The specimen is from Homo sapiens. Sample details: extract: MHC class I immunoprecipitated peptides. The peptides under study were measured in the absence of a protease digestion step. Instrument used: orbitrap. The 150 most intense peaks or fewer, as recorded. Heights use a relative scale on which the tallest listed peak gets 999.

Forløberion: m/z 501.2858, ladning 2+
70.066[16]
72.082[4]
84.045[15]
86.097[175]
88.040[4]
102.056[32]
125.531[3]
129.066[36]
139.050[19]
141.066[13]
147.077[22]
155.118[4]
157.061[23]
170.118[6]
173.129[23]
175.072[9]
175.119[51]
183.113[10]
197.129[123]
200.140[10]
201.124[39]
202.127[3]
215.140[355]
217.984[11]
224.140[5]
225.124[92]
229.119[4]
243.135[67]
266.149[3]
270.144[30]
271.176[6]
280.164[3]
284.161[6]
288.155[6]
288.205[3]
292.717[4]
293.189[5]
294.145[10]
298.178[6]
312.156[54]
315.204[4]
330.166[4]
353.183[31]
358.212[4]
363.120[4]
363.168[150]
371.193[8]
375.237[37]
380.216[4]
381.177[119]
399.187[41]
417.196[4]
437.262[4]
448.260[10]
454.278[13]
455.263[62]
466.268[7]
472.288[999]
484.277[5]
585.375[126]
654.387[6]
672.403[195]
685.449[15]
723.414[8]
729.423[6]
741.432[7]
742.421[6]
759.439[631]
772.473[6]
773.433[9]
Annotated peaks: 175.12 is y1 +R | 288.21 is y2 +L | 375.24 is y3 +S | 472.29 is y4 +P | 585.38 is y5 +L | 293.19 is y5²⁺ | 672.40 is y6 +S | 759.44 is y7 +S | 243.14 is b2 +EL | 330.17 is b3 +S | 417.20 is b4 +S | 271.18 is y2-NH3 | 358.21 is y3-NH3 | 454.28 is y4-H2O | 455.26 is y4-NH3 | 741.43 is y7-H2O | 225.12 is b2-H2O | 312.16 is b3-H2O | 399.19 is b4-H2O | 102.06 is a1 | 215.14 is a2 | 147.08 is SS-CO internal | 157.06 is SS-H2O internal | 173.13 is LS-CO internal | 175.07 is SS internal | 183.11 is LS-H2O internal | 201.12 is LS internal | 270.14 is LSS-H2O internal | 280.16 is SLP-H2O internal | 288.16 is LSS internal | 298.18 is SLP internal | 70.07 is imm P | 84.05 is imm E-H2O | 86.10 is imm L/I | 202.13 is LS internal+i
Putative peptide: ELSSLPSLR - high, 99%
Elemental formula: C43H76N12O15 | Calculated monoisotopic mass: 1000.5553 Da | Bond coverage: 7 of 8 | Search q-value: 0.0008 | Stretches of unproven order: E1-L2